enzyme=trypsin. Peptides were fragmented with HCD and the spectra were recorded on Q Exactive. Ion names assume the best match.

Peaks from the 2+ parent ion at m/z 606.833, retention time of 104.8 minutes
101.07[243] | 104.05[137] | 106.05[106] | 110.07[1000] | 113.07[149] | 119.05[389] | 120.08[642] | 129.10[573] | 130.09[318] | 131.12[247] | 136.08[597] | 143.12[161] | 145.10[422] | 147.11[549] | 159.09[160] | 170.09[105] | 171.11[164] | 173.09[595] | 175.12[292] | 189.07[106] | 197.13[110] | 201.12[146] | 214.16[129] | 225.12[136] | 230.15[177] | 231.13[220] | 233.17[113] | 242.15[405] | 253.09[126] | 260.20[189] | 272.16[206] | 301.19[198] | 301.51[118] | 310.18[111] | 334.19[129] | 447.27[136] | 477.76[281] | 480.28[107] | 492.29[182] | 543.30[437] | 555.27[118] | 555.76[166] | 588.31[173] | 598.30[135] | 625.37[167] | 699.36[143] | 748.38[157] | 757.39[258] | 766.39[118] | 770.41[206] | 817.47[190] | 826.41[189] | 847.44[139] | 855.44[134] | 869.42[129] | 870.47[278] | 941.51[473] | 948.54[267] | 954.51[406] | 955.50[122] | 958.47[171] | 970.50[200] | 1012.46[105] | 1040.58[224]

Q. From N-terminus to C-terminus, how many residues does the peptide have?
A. Peptide length = 11 residues.

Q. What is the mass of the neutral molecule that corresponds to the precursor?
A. Using (m/z − 1.00728) × 2, the mass is 1211.651 Da.

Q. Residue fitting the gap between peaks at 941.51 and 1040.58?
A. The residue matching the gap of 99.07 is valine (V), residue mass 99.07.

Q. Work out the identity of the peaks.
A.
mz,ion
147.11,y1+
310.18,y2+
480.28,y4+
757.39,y6+
870.47,y7+
941.51,y8+
1040.58,y9+
173.09,b2+
272.16,b3+
129.10,y1-H2O+
130.09,y1-NH3+
145.10,a2+
242.15,int. AVA
136.08,immonium Y

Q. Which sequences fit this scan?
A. TAVALNYGIYK 0.99

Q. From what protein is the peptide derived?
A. Heat shock protein 105 kDa (HSPH1, Q92598, Homo sapiens), residues 175 to 185 (shared; other genes: 9).

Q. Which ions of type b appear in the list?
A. b2 and b3.

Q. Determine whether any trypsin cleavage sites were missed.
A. No missed cleavages.